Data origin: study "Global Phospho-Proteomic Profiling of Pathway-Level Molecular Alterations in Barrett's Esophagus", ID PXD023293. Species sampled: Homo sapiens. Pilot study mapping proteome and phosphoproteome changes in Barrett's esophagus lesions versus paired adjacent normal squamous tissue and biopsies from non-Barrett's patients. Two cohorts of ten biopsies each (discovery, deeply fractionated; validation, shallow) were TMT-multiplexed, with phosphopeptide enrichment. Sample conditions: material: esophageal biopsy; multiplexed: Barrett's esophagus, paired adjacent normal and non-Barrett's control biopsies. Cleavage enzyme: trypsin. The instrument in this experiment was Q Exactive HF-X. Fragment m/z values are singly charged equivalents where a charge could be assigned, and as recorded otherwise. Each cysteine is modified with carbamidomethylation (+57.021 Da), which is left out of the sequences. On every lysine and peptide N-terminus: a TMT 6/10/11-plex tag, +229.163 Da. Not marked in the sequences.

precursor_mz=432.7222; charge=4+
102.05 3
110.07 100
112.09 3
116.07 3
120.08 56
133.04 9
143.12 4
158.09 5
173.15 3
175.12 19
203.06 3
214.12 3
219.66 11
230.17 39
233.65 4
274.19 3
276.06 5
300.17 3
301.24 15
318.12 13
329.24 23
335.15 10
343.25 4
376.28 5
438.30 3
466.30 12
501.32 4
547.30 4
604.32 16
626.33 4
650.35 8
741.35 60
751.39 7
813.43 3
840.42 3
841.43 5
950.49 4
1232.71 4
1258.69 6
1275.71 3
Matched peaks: 175.12 = y1 +R | 335.15 = y2 +C | 547.30 = y4 +LV | 604.32 = y5 +G | 751.39 = y6 +F | 329.24 = b1 +V | 466.30 = b2 +H | 233.65 = b2^2 | 626.33 = b3 +C | 741.35 = b4 +D | 840.42 = b5 +V | 158.09 = y1-NH3 | 318.12 = y2-NH3 | 301.24 = a1 | 438.30 = a2 | 276.06 = CD internal | 110.07 = imm H | 112.09 = imm R-NH3 | 120.08 = imm F | 133.04 = imm C(cam) | 230.17 = tag ion
Putative IDs:
* VHCDVHFGLVCR (0.99)
Modifications: only the fixed ones; Bonds covered: 10 of 11; Species: Homo sapiens; Precursor neutral mass: 1726.860 Da; Residues the ladder does not order: L9-V10